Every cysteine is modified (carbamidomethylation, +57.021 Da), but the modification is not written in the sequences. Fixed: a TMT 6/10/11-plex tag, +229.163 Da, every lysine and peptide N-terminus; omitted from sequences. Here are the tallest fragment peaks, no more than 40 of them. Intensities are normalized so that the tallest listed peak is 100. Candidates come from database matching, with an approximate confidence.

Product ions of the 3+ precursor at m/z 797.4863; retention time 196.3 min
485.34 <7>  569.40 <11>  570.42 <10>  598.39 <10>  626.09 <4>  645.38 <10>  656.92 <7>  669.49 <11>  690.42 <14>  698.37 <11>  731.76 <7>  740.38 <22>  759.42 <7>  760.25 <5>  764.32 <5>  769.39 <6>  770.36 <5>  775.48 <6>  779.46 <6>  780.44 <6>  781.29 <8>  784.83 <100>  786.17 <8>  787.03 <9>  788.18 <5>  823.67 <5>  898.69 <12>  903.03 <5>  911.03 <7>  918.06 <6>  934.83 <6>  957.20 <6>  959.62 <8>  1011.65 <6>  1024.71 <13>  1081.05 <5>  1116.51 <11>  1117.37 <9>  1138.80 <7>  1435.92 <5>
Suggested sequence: LLNPLKLEVDPNIQAVR
Assignment confidence: 0.99
Not ruled out: none
Mods: only the fixed ones | Molecular formula: C103[13C]8H190N26[15N]2O29 | Error: -3.8 ppm | Intensity explained: 23% | Bond coverage: 7 of 16 | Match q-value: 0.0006 | Neutral mass: 2389.437 Da | Residues whose order the peaks leave open: L2-N3, P4-L7, D10-N12, Q14-R17
Peak identities: y(9) 1011.65, y(14)^2+ 911.03, y(16)^2+ +LN 1024.71, b(7)^2+ 626.09, b(8)^2+ +E 690.42, b(9)^2+ +V 740.38, b(12)^2+ +DPN 903.03, b(13)^2+ +I 959.62, y(7)-H2O 779.46, b(6)^2+ or y(5)-NH3 569.40

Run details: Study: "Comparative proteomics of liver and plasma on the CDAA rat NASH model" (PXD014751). Sample organism: Rattus norvegicus. The protease here was trypsin. Peptides were fragmented with CID and the spectra were recorded on Orbitrap Fusion Lumos. Fragment masses are of low resolution, good to about 0.5 m/z.